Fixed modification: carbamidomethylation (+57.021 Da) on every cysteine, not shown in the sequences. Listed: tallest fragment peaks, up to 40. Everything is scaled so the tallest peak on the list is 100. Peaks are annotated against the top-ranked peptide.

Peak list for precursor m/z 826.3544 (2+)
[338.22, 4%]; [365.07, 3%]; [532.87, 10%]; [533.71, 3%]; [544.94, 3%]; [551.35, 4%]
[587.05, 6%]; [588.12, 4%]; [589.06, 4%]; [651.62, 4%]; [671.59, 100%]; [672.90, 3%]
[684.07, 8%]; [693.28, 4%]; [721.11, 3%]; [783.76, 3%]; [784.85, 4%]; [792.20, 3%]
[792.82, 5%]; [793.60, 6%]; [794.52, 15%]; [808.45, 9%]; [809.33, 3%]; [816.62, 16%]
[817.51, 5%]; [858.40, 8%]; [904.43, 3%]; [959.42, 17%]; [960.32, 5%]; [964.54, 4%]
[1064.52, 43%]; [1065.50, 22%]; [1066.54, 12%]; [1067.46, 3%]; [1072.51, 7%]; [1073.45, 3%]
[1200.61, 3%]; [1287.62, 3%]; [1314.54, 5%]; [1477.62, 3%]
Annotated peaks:
959.42	y7
794.52	b7
858.40	y6
1072.51	y8
1314.54	b11
960.32	y7+i
338.22	y2
693.28	b6
551.35	y4
365.07	b3
1287.62	y10
1477.62	b12
1200.61	y9
Putative peptide: FGCSQLTCM[Oxidation]NVYR (confidence 99%)
Molecular formula: C68H106N20O22S3; Calculated monoisotopic mass: 1650.6953 Da; Precursor mass error: -0.6 ppm; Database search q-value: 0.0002; Taxon: Chlamydomonas reinhardtii; Order not fixed by the main ion series: F1-C3, C8-M9, N10-V11

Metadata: The origin of the sample is Chlamydomonas reinhardtii. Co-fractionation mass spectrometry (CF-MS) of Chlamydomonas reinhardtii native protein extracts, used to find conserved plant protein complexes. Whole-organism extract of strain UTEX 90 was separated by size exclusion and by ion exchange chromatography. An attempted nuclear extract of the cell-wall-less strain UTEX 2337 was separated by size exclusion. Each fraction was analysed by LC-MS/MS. Conditions of this sample: run type: fraction series; strain: UTEX 2337 (cell wall-less); material: whole cells; extract: nuclear extract (CelLytic PN kit); method: size exclusion fractionation (BioSep-SEC-s4000), Orbitrap Fusion; fraction: 14. For digestion, trypsin was used. Fragment masses are of low resolution, good to about 0.5 m/z.